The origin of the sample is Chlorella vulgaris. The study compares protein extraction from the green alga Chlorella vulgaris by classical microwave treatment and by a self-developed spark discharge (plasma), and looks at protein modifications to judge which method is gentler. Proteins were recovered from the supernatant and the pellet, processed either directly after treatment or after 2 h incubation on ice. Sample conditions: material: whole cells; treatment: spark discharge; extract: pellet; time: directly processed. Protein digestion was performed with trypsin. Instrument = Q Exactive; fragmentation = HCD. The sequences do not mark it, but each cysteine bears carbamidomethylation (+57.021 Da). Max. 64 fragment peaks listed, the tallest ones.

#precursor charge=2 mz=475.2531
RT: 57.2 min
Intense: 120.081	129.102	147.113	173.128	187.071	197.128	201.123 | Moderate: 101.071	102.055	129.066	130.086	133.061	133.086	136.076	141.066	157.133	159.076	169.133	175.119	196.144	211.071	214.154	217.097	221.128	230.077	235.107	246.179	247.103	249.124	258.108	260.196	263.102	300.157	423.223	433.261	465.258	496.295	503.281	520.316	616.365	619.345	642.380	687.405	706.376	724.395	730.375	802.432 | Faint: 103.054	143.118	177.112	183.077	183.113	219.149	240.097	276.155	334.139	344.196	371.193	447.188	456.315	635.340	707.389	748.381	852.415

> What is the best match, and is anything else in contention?
FN[Deamidated]ALEQVK
Match confidence: high

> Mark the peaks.
imm. Q	101.071
imm. E	102.055
imm. F	120.081
y1-H2O	129.102
y1-NH3	130.086
y1	147.113
a2	235.107
y2	246.179
b2	263.102
int(N[Deamidated]AL)	300.157
b3	334.139
int(LEQ)	371.193
y4	503.281
y5	616.365
y6	687.405
y7	802.432

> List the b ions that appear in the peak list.
b2 and b3.

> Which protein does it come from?
Cytochrome b559 subunit alpha (psbE, P56309), residues 70 to 77; number of other genes with the same peptide: 1.

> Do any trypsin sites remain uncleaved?
Zero missed sites.

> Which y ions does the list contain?
y1, y2, y4, y5, y6 and y7.